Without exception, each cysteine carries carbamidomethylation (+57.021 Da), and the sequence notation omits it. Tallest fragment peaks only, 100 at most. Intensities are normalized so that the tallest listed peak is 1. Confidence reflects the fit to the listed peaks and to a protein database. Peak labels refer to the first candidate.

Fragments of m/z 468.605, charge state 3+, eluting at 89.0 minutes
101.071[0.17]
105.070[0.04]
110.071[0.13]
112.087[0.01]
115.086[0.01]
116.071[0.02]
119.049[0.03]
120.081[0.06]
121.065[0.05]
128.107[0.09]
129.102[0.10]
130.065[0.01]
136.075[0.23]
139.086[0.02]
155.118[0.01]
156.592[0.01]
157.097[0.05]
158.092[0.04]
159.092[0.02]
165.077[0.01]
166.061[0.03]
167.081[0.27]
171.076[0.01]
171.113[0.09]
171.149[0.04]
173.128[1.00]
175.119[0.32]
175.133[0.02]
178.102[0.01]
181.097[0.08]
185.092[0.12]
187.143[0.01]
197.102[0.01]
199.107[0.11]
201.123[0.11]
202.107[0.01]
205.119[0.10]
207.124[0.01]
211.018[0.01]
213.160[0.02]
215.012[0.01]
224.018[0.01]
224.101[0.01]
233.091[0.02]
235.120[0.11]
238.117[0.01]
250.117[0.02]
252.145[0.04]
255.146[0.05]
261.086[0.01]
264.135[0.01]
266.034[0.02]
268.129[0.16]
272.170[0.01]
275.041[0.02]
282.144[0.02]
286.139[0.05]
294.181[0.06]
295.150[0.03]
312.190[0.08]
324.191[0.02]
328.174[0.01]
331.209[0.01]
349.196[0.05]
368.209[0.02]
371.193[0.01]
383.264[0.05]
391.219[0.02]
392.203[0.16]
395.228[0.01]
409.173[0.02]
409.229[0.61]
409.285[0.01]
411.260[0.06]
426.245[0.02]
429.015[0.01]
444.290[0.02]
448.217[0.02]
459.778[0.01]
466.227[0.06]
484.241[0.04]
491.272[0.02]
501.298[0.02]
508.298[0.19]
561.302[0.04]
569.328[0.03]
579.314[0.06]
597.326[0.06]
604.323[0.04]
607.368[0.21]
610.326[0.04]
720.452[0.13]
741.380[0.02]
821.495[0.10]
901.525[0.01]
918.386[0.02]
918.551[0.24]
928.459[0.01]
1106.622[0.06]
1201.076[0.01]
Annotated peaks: 173.128 (a2), 409.229 (y3), 175.119 (y1), 167.081 (internal PS-H2O), 918.551 (y8), 607.368 (y5), 508.298 (y4), 392.203 (y3-NH3), 268.129 (internal PST-H2O), 110.071 (imm. H), 720.452 (y6), 185.092 (internal PS), 235.120 (internal PH), 199.107 (internal TP), 201.123 (b2), 821.495 (y7), 205.119 (y3²⁺), 171.113 (internal TP-CO), 312.190 (internal PTL), 181.097 (internal TP-H2O), 411.260 (internal PTLV), 597.326 (internal PSTPTL), 294.181 (internal PTL-H2O), 1106.622 (y10), 286.139 (internal PST), 157.097 (internal PS-CO), 158.092 (y1-NH3), 484.241 (internal PSTPT), 295.150 (y2-NH3), 391.219 (y3-H2O), 213.160 (internal LV), 491.272 (y4-NH3), 501.298 (y9-H2O²⁺), 112.087 (imm. R-NH3), 207.124 (internal PH-CO), 156.592 (y2²⁺), 459.778 (y8²⁺), 901.525 (y8-NH3)
Peptide call: TVPSTPTLVVPHR
Estimated confidence: 0.99
Other possibilities: none close
Intensity explained: 72% | Bond coverage: 10 of 12 | Protein: Nucleoprotein TPR (Tpr, F6ZDS4) | Protein positions: 2201-2213

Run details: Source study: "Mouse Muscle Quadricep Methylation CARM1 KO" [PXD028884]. Species: Mus musculus. The study asks how loss of the arginine methyltransferase CARM1 in skeletal muscle changes the protein arginine methylome. Quadriceps muscle from mice with a muscle-specific CARM1 knockout and from controls was digested, and methyl peptides were enriched by high pH strong cation exchange and by immunoaffinity purification for monomethyl, asymmetric dimethyl and symmetric dimethyl arginine. The sample: material: quadriceps muscle; genotype: CARM1 muscle knockout; extract: monomethyl arginine immunoaffinity enrichment. enzyme=trypsin. Fragmentation was carried out by HCD, with Q Exactive HF as the instrument.